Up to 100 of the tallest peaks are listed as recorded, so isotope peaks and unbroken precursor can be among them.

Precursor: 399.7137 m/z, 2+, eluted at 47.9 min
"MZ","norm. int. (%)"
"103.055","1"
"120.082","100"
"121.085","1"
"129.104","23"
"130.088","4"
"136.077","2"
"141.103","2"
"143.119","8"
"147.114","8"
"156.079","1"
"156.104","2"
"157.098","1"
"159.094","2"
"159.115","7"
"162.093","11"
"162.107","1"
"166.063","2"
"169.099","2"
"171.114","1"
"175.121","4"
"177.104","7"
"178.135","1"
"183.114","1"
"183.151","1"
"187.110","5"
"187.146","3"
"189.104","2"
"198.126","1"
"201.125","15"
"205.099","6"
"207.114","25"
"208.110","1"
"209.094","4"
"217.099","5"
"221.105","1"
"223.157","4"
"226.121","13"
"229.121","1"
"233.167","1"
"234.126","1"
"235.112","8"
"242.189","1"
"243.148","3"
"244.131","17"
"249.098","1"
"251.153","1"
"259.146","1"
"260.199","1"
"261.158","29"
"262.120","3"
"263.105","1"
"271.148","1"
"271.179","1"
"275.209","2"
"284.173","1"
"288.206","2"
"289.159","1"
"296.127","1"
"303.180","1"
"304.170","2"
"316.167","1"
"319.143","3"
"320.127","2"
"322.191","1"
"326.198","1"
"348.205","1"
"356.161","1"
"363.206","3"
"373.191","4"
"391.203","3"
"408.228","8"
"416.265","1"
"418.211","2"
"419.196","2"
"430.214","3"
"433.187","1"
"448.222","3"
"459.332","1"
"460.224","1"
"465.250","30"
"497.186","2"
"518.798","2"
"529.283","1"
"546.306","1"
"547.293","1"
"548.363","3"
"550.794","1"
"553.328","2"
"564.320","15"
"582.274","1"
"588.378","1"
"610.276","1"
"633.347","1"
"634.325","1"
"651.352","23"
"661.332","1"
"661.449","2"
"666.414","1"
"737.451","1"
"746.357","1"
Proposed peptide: FSVGFNK
Probability correct: 99%
Alternative assignments: none
Modifications: none
Formula: C38H55N9O10
Calculated monoisotopic mass: 797.4072 Da
Error: +7.1 ppm
Matched intensity: 72%
Cleavages seen: 6 of 6
Neutral mass: 797.413 Da
Residues whose order the peaks leave open: none
Annotation: immonium F at 120.082, immonium F+i at 121.085, y1-18 at 129.104, y1-17 at 130.088, y1 at 147.114, internal VG at 157.098, internal SV-28 at 159.115, internal SV-18 at 169.099, internal GF-28 at 177.104, internal SV at 187.110, internal GF at 205.099, a2 at 207.114, b2-18 at 217.099, internal FN-28 at 234.126, b2 at 235.112, y2-18 at 243.148, y2-17 at 244.131, y2 at 261.158, internal FN at 262.120, internal VGF at 304.170, b3-18 at 316.167, internal GFN at 319.143, a4 at 363.206, b4-18 at 373.191, b4 at 391.203, y3 at 408.228, internal VGFN at 418.211, y4-17 at 448.222, y4 at 465.250, y5-17 at 547.293, y5 at 564.320, y6-18 at 633.347, y6-17 at 634.325, y6 at 651.352

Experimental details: Digestion protease: trypsin. Tandem mass spectra were obtained on Orbitrap Fusion Lumos by means of HCD fragmentation.